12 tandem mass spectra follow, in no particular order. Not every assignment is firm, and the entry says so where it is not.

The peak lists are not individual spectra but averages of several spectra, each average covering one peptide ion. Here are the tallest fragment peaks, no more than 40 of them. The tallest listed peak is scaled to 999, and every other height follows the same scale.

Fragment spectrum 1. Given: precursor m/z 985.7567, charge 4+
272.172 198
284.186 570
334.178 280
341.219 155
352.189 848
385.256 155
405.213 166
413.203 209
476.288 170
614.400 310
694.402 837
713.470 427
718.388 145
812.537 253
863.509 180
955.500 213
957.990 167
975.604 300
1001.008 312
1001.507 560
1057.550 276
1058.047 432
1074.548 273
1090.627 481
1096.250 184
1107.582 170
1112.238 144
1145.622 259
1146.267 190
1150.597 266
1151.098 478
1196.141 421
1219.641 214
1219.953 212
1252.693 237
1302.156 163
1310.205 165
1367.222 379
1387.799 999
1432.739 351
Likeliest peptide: LAVGYTLDELMN[Deamidated]DITGGRTPASFEPSIDYVVTKIPR (prob. 90%)
Matched intensity: 46%
Source protein: Carbamoyl phosphate synthase large chain (carB, P00968)
Residues: 326-361
Order not fixed by the main ion series: L1-G4, T6-N12, G16-E24, P25-I27, T32-K33, P35-R36
Fragment ions: 272.172 is y2; 341.219 is b4; 385.256 is y3; 413.203 is PSID internal; 614.400 is y5; 694.402 is y12++; 713.470 is y6; 812.537 is y7; 975.604 is y8; 1057.550 is b10-H2O; 1090.627 is y9; 1145.622 is y21++; 1146.267 is y31+++; 1196.141 is y22++; 1252.693 is y23++; 1310.205 is y24++; 1387.799 is y12

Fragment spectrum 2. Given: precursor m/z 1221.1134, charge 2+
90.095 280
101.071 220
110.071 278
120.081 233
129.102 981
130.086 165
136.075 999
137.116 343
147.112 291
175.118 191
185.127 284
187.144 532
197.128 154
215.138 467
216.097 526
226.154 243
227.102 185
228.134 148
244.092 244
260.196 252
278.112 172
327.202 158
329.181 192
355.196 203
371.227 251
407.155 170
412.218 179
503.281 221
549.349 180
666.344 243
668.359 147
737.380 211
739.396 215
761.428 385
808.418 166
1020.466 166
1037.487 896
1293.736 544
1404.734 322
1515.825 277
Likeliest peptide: KLGYSGNTTDPKEIEAAYNELK (prob. 90%)
Matched intensity: 46%
Source protein: Spermidine/putrescine-binding periplasmic protein (potD, P0AFK9)
Residues: 179-200
Order not fixed by the main ion series: K1-D10, P11-E15, N19-E20
Fragment ions: 129.102 is y1-H2O; 130.086 is y1-NH3; 136.075 is imm Y; 147.112 is y1; 260.196 is y2; 355.196 is PKE internal; 371.227 is y3-H2O; 407.155 is YNE internal; 503.281 is y4; 666.344 is y5; 668.359 is PKEIEA internal; 737.380 is y6; 808.418 is y7; 1020.466 is b10-NH3; 1037.487 is b10; 1404.734 is y12

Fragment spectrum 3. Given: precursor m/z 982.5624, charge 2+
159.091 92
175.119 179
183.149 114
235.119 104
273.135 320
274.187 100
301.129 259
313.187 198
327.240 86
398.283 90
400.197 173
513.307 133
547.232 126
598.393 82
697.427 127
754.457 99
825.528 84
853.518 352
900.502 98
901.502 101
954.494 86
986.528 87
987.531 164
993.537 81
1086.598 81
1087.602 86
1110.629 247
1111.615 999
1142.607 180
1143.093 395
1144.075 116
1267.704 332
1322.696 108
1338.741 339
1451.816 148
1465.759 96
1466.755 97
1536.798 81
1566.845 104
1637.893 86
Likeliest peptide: KVVADIAGVPAQIN[Deamidated]IAEVR (prob. 99%)
Matched intensity: 51%
Source protein: Small ribosomal subunit protein uS3 (rpsC, P0A7V3)
Residues: 89-107
Order not fixed by the main ion series: K1-V3, P10-E17
Fragment ions: 175.119 is y1; 274.187 is y2; 313.187 is AQI internal; 327.240 is b3; 398.283 is b4; 513.307 is b5; 697.427 is b7; 754.457 is b8; 825.528 is a9; 853.518 is b9; 1111.615 is y10; 1267.704 is y12; 1338.741 is y13; 1451.816 is y14; 1566.845 is y15; 1637.893 is y16

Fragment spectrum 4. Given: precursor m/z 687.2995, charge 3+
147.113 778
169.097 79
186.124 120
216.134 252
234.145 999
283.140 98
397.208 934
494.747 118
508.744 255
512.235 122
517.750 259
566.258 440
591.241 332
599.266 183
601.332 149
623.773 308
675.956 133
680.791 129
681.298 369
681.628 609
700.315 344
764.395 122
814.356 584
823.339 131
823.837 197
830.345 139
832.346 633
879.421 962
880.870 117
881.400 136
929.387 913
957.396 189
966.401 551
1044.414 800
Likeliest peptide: KGNTSLYDHN[Deamidated]DNTSDYSK (prob. 99%)
Matched intensity: 95%
Order not fixed by the main ion series: S5-L6
Fragment ions: 147.113 is y1; 169.097 is b2-NH3; 186.124 is b2; 216.134 is y2-H2O; 234.145 is y2; 283.140 is b3-NH3; 397.208 is y3; 508.744 is b9++; 512.235 is y4; 566.258 is b10++; 591.241 is y10++; 599.266 is y5; 601.332 is b6; 623.773 is b11++; 680.791 is b12++; 681.298 is prec-H2O+++; 681.628 is prec-NH3+++; 700.315 is y6; 764.395 is b7; 814.356 is y7; 823.339 is b15-H2O++; 823.837 is b15-NH3++; 830.345 is y14++; 832.346 is b15++; 879.421 is b8; 880.870 is y15++; 929.387 is y8; 957.396 is b17++; 966.401 is y17++; 1044.414 is y9

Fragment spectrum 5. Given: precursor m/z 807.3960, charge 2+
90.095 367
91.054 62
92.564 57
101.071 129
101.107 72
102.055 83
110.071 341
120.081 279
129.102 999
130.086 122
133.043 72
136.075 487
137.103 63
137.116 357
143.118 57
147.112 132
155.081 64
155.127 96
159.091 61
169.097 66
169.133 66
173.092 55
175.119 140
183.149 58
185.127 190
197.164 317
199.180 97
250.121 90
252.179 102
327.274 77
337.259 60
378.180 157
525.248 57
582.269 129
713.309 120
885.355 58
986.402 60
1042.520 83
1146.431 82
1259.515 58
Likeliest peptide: KIILC[Carbamidomethyl]TGDMGFGACK (prob. 99%)
Matched intensity: 44%
Source protein: Serine--tRNA ligase (serS, P0A8L1)
Residues: 325-339
Order not fixed by the main ion series: K1-I3, G7-D8, G12-A13
Fragment ions: 101.107 is a1; 120.081 is imm F; 129.102 is y1-H2O; 130.086 is y1-NH3; 133.043 is imm C(cam); 147.112 is y1; 250.121 is y2; 327.274 is a3; 337.259 is b3-H2O; 378.180 is y4; 525.248 is y5; 582.269 is y6; 713.309 is y7; 885.355 is y9; 986.402 is y10; 1146.431 is y11; 1259.515 is y12

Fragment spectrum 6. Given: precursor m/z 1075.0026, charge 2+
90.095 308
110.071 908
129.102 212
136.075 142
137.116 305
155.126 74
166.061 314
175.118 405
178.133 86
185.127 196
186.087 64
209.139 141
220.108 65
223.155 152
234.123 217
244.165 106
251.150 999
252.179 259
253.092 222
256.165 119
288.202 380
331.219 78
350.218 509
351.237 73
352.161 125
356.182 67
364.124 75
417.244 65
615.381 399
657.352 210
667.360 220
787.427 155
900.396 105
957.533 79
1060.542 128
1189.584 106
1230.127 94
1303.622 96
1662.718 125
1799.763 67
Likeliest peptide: LHVHDEN[Deamidated]NECGIGDVVEIR (prob. 90%); LHVHDENN[Deamidated]ECGIGDVVEIR (prob. 5%)
Matched intensity: 59%
Source protein: Small ribosomal subunit protein uS17 (rpsQ, P0AG63)
Residues: 44-62
Order not fixed by the main ion series: L1-H2, D5-N7, G11-I12, G13-D14
Fragment ions (top candidate): 110.071 is imm H; 175.118 is y1; 223.155 is a2; 251.150 is b2; 253.092 is HD internal; 288.202 is y2; 350.218 is b3; 352.161 is VHD internal; 417.244 is y3; 615.381 is y5; 787.427 is y7; 900.396 is y16++; 957.533 is y9; 1060.542 is y10; 1189.584 is y11; 1303.622 is y12; 1662.718 is y15

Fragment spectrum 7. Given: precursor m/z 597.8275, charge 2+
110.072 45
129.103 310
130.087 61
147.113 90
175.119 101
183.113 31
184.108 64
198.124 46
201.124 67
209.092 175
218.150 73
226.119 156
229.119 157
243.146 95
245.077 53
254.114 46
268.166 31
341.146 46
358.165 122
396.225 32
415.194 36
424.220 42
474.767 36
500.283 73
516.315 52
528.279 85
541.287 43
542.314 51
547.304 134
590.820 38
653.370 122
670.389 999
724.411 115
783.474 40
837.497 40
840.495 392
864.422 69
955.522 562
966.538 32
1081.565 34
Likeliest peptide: LDELAHNALAK (prob. 99%)
Matched intensity: 31%
Order not fixed by the main ion series: N7-A8
Fragment ions: 110.072 is imm H; 129.103 is y1-H2O; 130.087 is y1-NH3; 147.113 is y1; 201.124 is a2; 218.150 is y2; 229.119 is b2; 358.165 is b3; 474.767 is y9-H2O++; 516.315 is y5; 541.287 is y10++; 653.370 is y6; 724.411 is y7; 837.497 is y8; 864.422 is b8; 966.538 is y9; 1081.565 is y10

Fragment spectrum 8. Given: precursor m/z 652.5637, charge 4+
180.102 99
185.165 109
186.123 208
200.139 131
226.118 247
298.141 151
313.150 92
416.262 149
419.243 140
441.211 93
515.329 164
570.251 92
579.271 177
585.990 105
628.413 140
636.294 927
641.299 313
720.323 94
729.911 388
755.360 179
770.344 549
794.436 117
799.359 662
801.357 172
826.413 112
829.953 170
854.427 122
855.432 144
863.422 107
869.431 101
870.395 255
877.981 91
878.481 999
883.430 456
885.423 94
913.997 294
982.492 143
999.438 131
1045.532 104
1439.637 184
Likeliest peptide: KPDNWEIVGKPQ[Deamidated]SQEAYGC[Carbamidomethyl]MLR (prob. 45%); KPDNWEIVGKPQSQ[Deamidated]EAYGC[Carbamidomethyl]MLR (prob. 45%)
Source protein: Glutamate/aspartate import solute-binding protein (gltI, P37902)
Residues: 218-239
Fragment ions (top candidate): 186.123 is GK internal; 419.243 is y3; 579.271 is y4; 636.294 is y5; 641.299 is b5; 770.344 is b6; 799.359 is y6; 855.432 is a7; 869.431 is b15++; 870.395 is y7; 883.430 is b7; 982.492 is b8; 999.438 is y8

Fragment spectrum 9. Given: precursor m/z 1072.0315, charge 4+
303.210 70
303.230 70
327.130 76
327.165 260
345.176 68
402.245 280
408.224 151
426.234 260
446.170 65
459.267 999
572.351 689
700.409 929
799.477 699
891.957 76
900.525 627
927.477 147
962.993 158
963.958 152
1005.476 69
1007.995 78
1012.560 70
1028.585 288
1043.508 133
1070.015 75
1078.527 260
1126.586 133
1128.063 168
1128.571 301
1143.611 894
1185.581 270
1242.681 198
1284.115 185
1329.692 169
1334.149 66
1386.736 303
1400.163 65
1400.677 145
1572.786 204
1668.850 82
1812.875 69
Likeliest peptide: LADTTPTTVN[Deamidated]GGTVHFKGEVVN[Deamidated]AAC[Carbamidomethyl]AVDAGSVDQTVQLGQVR (prob. 90%)
Matched intensity: 63%
Order not fixed by the main ion series: L1-V27, D28-A29, G30-S31, Q40-R42
Fragment ions: 402.245 is y3; 446.170 is C[Carbamidomethyl]AVD internal; 459.267 is y4; 572.351 is y5; 700.409 is y6; 799.477 is y7; 900.525 is y8; 1028.585 is y9; 1126.586 is y10-NH3; 1143.611 is y10; 1242.681 is y11; 1386.736 is y13; 1572.786 is y15

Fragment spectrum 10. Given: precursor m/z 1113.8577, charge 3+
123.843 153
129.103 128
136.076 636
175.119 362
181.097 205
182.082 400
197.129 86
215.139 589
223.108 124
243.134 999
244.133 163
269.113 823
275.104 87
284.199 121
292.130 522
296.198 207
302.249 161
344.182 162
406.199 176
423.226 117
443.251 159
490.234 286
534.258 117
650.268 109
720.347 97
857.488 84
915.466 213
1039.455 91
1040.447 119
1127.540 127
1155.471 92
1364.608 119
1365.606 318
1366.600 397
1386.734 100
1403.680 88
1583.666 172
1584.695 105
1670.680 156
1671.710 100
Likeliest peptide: LEYQWTNNIGDAHTIGTRPDN[Deamidated]GM[Oxidation]LSLGVSY (prob. 45%); LEYQWTN[Deamidated]NIGDAHTIGTRPDNGM[Oxidation]LSLGVSY (prob. 10%); LEYQWTNN[Deamidated]IGDAHTIGTRPDNGM[Oxidation]LSLGVSY (prob. 5%)
Fragment ions (top candidate): 136.076 is imm Y; 182.082 is y1; 215.139 is a2; 243.134 is b2; 244.133 is GVS internal; 269.113 is y2; 292.130 is YQ internal; 406.199 is b3; 534.258 is b4; 720.347 is b5; 1040.447 is y10-NH3; 1155.471 is y11-NH3; 1403.680 is y26++

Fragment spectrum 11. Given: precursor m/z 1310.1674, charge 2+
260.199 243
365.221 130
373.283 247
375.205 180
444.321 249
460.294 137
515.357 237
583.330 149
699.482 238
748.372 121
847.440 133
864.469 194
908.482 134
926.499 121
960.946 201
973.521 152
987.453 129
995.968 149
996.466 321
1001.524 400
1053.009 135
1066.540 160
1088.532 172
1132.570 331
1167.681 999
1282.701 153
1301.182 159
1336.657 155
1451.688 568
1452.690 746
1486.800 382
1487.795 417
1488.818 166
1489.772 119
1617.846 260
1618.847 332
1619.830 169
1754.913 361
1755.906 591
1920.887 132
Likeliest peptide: LGFGIYNVHMGFDPAN[Deamidated]ADALAALLK (prob. 98%)
Matched intensity: 70%
Source protein: Exoribonuclease 2 (rnb, P30850)
Residues: 408-432
Order not fixed by the main ion series: L1-G4, Y6-V8, G11-F12, P14-D18, L24-K25
Fragment ions: 260.199 is y2; 373.283 is y3; 375.205 is b4; 444.321 is y4; 515.357 is y5; 699.482 is y7; 748.372 is b7-NH3; 847.440 is b8-NH3; 864.469 is b8; 960.946 is b18++; 973.521 is a9; 987.453 is b19-H2O++; 996.466 is b19++; 1001.524 is b9; 1053.009 is b20++; 1066.540 is y20++; 1088.532 is b21++; 1132.570 is b10; 1301.182 is prec-H2O++; 1336.657 is b12; 1451.688 is b13; 1452.690 is b13 13C; 1487.795 is y15; 1488.818 is y15 13C; 1618.847 is y16; 1619.830 is y16 13C; 1755.906 is y17; 1920.887 is b18

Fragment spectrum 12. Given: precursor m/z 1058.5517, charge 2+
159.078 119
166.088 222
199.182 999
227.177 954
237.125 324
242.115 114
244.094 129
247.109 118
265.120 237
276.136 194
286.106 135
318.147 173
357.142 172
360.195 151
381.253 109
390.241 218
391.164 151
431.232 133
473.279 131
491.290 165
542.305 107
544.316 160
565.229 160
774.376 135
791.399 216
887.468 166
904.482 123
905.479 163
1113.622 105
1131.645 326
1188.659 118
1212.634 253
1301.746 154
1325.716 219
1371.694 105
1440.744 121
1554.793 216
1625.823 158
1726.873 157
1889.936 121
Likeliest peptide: LIYTANDLKVGLFQDTSAF (prob. 99%)
Matched intensity: 82%
Order not fixed by the main ion series: K9-V10, F13-S17
Fragment ions: 159.078 is SA internal; 166.088 is y1; 199.182 is a2; 227.177 is b2; 237.125 is y2; 244.094 is QD internal; 247.109 is YT-H2O internal; 265.120 is YT internal; 276.136 is FQ internal; 390.241 is b3; 391.164 is FQD internal; 473.279 is b4-H2O; 491.290 is b4; 544.316 is b5-H2O; 774.376 is b7-NH3; 791.399 is b7; 887.468 is b8-NH3; 904.482 is b8; 1113.622 is b10-H2O; 1131.645 is b10; 1188.659 is b11; 1212.634 is y11; 1301.746 is b12; 1325.716 is y12; 1440.744 is y13; 1554.793 is y14; 1625.823 is y15; 1726.873 is y16; 1889.936 is y17

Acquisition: The biological material was derived from Escherichia coli. The experiment used HCD for fragmentation.